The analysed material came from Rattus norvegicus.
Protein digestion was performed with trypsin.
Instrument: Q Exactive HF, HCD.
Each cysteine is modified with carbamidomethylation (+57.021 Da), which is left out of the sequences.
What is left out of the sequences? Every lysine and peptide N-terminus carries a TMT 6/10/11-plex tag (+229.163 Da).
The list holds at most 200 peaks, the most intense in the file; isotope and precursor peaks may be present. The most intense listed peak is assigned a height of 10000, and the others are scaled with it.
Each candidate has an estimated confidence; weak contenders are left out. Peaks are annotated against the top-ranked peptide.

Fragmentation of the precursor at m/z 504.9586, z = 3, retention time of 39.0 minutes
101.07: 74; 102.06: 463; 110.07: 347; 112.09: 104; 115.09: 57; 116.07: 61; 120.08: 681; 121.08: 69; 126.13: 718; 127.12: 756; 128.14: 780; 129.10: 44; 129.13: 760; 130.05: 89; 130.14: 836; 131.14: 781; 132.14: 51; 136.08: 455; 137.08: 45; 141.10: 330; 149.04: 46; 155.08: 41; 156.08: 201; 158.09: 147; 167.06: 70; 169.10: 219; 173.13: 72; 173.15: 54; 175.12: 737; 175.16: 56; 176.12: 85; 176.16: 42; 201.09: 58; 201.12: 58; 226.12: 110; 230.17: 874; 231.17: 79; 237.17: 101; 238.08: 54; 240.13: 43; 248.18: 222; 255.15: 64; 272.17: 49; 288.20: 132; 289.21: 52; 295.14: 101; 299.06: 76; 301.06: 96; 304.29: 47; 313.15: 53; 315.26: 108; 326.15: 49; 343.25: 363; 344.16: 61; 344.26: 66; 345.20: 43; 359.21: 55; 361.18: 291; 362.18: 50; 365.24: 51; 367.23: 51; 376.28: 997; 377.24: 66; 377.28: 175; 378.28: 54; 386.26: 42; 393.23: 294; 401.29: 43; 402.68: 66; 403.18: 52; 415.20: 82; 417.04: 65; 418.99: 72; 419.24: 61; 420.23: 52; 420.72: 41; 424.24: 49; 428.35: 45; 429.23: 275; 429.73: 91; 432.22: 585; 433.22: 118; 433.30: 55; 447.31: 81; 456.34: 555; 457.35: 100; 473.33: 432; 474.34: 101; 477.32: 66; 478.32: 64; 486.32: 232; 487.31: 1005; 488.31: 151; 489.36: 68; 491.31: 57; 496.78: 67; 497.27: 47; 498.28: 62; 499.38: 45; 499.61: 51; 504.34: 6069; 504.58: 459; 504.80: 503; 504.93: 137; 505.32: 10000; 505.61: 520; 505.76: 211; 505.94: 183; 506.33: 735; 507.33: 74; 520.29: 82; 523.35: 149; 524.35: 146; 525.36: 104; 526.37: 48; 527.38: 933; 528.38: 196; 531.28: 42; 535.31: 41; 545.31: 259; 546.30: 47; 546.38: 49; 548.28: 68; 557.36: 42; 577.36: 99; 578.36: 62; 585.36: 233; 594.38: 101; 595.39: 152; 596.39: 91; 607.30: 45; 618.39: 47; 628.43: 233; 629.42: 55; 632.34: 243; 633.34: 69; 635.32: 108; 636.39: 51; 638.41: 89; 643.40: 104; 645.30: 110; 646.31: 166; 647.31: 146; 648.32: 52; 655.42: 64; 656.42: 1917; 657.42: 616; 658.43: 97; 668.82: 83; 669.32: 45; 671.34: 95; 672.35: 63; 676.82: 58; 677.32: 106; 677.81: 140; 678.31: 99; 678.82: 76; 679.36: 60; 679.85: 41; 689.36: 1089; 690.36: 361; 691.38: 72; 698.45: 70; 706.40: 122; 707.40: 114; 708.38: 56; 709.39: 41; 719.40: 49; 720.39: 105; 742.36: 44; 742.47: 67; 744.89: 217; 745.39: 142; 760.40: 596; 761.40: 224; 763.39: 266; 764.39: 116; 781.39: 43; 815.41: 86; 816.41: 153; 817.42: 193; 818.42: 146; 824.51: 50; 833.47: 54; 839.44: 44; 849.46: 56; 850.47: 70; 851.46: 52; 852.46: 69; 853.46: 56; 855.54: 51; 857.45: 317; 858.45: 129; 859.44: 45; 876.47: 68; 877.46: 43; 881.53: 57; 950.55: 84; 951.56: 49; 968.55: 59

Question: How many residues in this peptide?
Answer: 13 residues long.

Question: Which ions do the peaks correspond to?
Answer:
175.12: y1+ +R
361.18: y3+ +GE
432.22: y4+ +A
545.31: y5+ +L
632.34: y6+ +S
689.36: y7+ +G
760.40: y8+ +A
857.45: y9+ +P
429.23: y9++
343.25: b1+ +L
456.34: b2+ +L
527.38: b3+ +A
656.42: b4+ +E
824.51: b6+ +PA
881.53: b7+ +G
158.09: y1-NH3+
344.16: y3-NH3+
415.20: y4-NH3+
671.34: y7-H2O+
839.44: y9-H2O+
420.23: y9-H2O++
638.41: b4-H2O+
950.55: b8-H2O+
315.26: a1+
428.35: a2+
499.38: a3+
628.43: a4+
141.10: int(PA-CO)
169.10: int(PA)
173.13: int(SL-CO)
201.09: int(AE)
201.12: int(SL)
226.12: int(PAG)
313.15: int(PAGS)
497.27: int(PAGSLA)
102.06: immonium E
112.09: immonium R-NH3
230.17: intact tag
126.13: reporter
127.12: reporter
128.14: reporter
129.13: reporter
130.14: reporter
131.14: reporter
132.14: reporter M+1
176.12: y1+ M+1
231.17: intact tag M+1
344.26: b1+ M+1
362.18: y3+ M+1
420.72: y9-H2O++ M+1
429.73: y9++ M+1
433.22: y4+ M+1
457.35: b2+ M+1
528.38: b3+ M+1
633.34: y6+ M+1
657.42: b4+ M+1
658.43: b4+ M+2
672.35: y7-H2O+ M+1
690.36: y7+ M+1
761.40: y8+ M+1
858.45: y9+ M+1
859.44: y9+ M+2
951.56: b8-H2O+ M+1

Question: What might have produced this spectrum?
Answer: LLAEPAGSLAGER
Match probability: 99%

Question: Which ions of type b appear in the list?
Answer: b1, b2, b3, b4, b6 and b7.

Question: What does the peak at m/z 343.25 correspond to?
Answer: The ion at m/z 343.25 is b1+, corresponding to the first residue (L), charge 1+.

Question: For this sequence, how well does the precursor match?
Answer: Referenced to the computed m/z of 504.9576, the error is +1.9 ppm.